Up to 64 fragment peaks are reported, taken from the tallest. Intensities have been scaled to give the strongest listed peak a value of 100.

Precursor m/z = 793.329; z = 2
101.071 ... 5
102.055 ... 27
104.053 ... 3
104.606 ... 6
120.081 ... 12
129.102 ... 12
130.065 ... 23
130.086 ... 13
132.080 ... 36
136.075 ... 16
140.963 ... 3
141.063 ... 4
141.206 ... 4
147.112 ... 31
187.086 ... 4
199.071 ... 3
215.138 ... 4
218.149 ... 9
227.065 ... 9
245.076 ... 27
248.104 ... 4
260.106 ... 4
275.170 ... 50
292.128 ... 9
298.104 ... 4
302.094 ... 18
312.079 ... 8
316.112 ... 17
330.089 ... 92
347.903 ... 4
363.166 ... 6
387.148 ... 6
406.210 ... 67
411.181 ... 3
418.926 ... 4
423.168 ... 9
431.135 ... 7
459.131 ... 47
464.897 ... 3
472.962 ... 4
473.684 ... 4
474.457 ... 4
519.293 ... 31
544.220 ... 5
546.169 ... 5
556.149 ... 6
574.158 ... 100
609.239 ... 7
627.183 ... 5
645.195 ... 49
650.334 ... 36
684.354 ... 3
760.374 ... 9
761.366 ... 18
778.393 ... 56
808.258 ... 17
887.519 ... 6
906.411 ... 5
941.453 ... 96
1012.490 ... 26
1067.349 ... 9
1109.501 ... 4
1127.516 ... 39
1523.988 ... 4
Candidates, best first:
#1 C(pyrocam)WEDAYQMIMGAK [0.75]
Observed mass: 1584.643 Da
What each peak is: b4 = 574.158, y8 = 941.453, b2 = 330.089, y4 = 406.210, y7 = 778.393, y3 = 275.170, b5 = 645.195, b3 = 459.131, y10 = 1127.516, y6 = 650.334, y1 = 147.112, y5 = 519.293, immonium E = 102.055, internal ED = 245.076, y9 = 1012.490, a2 = 302.094, y7-NH3 = 761.366, b6 = 808.258, internal EDA = 316.112, immonium Y = 136.075, y1-NH3 = 130.086, y1-H2O = 129.102, internal YQ = 292.128, y2 = 218.149, internal YQM = 423.168, internal ED-H2O = 227.065, b8 = 1067.349, b2-H2O = 312.079, a3 = 431.135, b4-H2O = 556.149, internal AYQ = 363.166, immonium Q = 101.071, b5-H2O = 627.183, y10-H2O = 1109.501, internal QM = 260.106, internal EDA-H2O = 298.104, immonium M = 104.053

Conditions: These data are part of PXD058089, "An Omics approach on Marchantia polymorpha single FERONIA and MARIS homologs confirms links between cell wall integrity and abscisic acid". Sampled organism(s): Marchantia polymorpha. The sample: run type: fraction series; material: thallus with rhizoids; pooled conditions: Tak-1, Tak-2, Mpfer-1, Mpmri-1; extract: strong cation exchange fractionation; fraction: SCX fraction 5. Enzyme used for proteolysis: trypsin. For these measurements the instrument was Q Exactive Plus and fragmentation was done by HCD.